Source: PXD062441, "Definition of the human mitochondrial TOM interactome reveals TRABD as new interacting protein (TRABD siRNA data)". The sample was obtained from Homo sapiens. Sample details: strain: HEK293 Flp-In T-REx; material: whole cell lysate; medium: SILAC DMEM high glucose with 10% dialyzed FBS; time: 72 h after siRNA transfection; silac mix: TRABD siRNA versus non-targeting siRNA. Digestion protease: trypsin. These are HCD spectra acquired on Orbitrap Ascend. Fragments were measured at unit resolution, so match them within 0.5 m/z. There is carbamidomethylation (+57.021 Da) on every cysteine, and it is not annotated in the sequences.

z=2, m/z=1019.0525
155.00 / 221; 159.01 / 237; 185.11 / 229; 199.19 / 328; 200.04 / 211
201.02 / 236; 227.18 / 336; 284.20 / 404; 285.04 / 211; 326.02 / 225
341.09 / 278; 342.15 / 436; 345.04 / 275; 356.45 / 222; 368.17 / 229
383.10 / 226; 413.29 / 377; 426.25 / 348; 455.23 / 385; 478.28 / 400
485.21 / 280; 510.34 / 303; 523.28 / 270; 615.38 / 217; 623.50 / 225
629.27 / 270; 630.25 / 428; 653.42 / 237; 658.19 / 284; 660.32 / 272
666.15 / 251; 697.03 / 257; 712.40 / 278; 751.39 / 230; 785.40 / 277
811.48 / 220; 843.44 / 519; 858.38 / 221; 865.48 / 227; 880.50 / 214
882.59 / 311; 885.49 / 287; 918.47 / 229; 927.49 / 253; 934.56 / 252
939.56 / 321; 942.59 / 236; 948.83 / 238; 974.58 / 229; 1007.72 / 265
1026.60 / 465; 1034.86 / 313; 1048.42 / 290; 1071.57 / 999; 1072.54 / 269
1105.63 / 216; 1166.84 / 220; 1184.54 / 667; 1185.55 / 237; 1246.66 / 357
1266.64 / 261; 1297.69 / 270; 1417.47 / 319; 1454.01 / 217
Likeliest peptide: EVLLLMQALNTLSTPEEK[Label:13C(6)15N(2)]
Reliability: 60%
Alternatives: other (prob. 40%)
Measured neutral mass: 2036.090 Da
Peaks accounted for: a2+ at 201.02, y2+ at 284.20, b3+ at 342.15, y3+ at 413.29, b4+ at 455.23, y4+ at 510.34, y7+ at 811.48, b8-H2O+ at 880.50, y9+ at 1026.60